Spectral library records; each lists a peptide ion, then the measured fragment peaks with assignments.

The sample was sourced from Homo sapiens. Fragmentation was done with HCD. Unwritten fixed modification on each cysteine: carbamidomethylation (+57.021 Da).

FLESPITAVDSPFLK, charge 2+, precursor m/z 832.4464
```text
120.080   92% immonium F
129.102   3% y1-H2O
130.085   2% y1-NH3
147.112   2% y1
171.076   2%
183.148   20% internal PI-CO
199.070   11% internal ES-H2O
211.143   7% internal PI
215.138   5% internal IT
217.080   5% internal ES
217.132   5% internal PF-CO
233.163   100% a2
243.133   5% internal LE
245.127   7% internal PF
260.195   8% y2
261.158   45% b2
294.178   6% internal PIT-H2O
296.125   3%
312.156   2% internal LES-H2O
312.190   4% internal PIT
330.166   5% internal LES
332.159   3% internal SPF
358.210   7% internal PFL
381.210   4%
383.227   4% internal PITA
390.199   6% b3
407.265   2% y3
477.231   5% b4
504.315   23% y4
591.347   21% y5
706.373   15% y6
805.439   12% y7
876.477   13% y8
977.522   31% y9
1090.602   4% y10
1187.662   18% y11
1188.648   9%
1274.684   8% y12
1385.722   2% y13-H2O
1403.735   7% y13
```
ID confidence: 0.99

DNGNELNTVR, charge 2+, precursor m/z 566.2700
```text
129.102   23%
130.086   6%
147.113   8%
175.119   49% y1
185.056   21%
195.040   6%
212.065   6% b2-H2O
213.050   21% b2-NH3
216.134   6%
230.077   43% b2
234.145   11%
269.087   9% b3-H2O
274.187   8% y2
287.098   7% b3
305.182   7%
321.084   10%
328.265   6%
339.092   10%
375.235   30% y3
376.222   11%
441.947   6%
472.253   10% y4-NH3
478.114   6%
489.278   100% y4
495.143   6%
499.689   6%
548.745   7%
581.217   8%
602.361   94% y5
731.404   54% y6
755.406   46%
798.062   8%
826.441   25%
845.441   37% y7
862.029   7%
869.483   9%
897.483   24%
902.472   88% y8
985.502   9%
1027.482   11%
```
ID confidence: 0.90

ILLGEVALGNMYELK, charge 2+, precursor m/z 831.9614
```text
120.081   6%
129.102   5% y1-H2O
147.113   6% y1
171.113   14% internal LG
199.181   97% a2
215.139   6% internal EL-CO
227.175   100% b2
229.118   5% internal EV
243.133   5% internal EL
260.196   16% y2
272.158   5%
284.196   18% internal LLG
286.140   16% internal GEV
300.156   39% internal LGE
357.175   6% internal GEVA
371.188   4%
371.230   13% y3-H2O
385.244   5%
389.241   13% y3
397.281   6% b4
399.222   17% internal LGEV
413.241   21% internal LLGE
442.265   5%
470.259   15%
512.305   13%
526.322   5% b5
538.327   6%
552.303   27% y4
583.345   16%
595.219   4%
683.344   12% y5
779.341   5%
797.384   13% y6
854.410   72% y7
967.488   45% y8
1038.527   65% y9
1137.602   40% y10
1323.655   39% y12
1436.766   20% y13
1437.752   12%
```
ID confidence: 0.99

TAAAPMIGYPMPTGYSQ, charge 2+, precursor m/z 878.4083
```text
130.050   24% y1-NH3
136.076   20% immonium Y
145.097   12% a2
147.076   38% y1
173.092   30% b2
199.108   12% internal PT
201.107   12% internal PM-CO
216.098   9% y2-H2O
217.082   17% y2-NH3
229.101   29% internal PM
234.108   74% y2
238.118   8%
244.129   52% b3
315.165   16% b4
342.185   22% internal PMI
391.199   22%
419.193   17% internal PTGY
506.222   12% internal PTGYS
534.274   8%
543.258   10% b6
562.269   10% internal PMIGY
585.305   8%
619.287   8%
634.285   14% y6-H2O
638.333   8% b7-H2O
647.283   15% internal PMPTGY
652.293   100% y6
656.339   11% b7
713.363   8% b8
734.315   9%
790.368   9%
858.419   10% b9-H2O
862.374   8% y8-H2O
876.428   13% b9
880.386   63% y8
1100.475   12% y10
1101.464   8%
1104.511   8% b11
1283.635   8%
1442.666   10%
```
ID confidence: 0.99

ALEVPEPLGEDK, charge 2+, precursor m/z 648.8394
```text
102.055   6% immonium E
129.102   3% y1-H2O
147.113   3% y1
157.133   54% a2
183.113   6%
183.149   3% internal PL-CO
185.128   75% b2
199.107   5% internal PE-CO
201.123   9% internal EV-CO
211.144   2% internal PL
227.102   9% internal PE
229.118   5% internal EV
240.098   2%
243.133   4% internal LE
262.139   4% y2
286.175   4% a3
314.171   63% b3
342.202   2% internal LEV
355.124   3%
357.250   5%
385.245   5% a4
397.208   5% internal EPLG
413.239   6% b4
442.721   16% y8++
448.203   9% y4
512.235   6% internal PLGED
530.245   3%
623.302   5% internal PEPLGE
640.331   4%
658.340   56% y6
738.331   6%
769.372   3% y7-H2O
787.383   3% y7
827.484   4%
866.427   4% y8-H2O
884.435   100% y8
983.503   12% y9
1041.585   3%
1094.534   3% y10-H2O
1112.548   8% y10
```
ID confidence: 0.99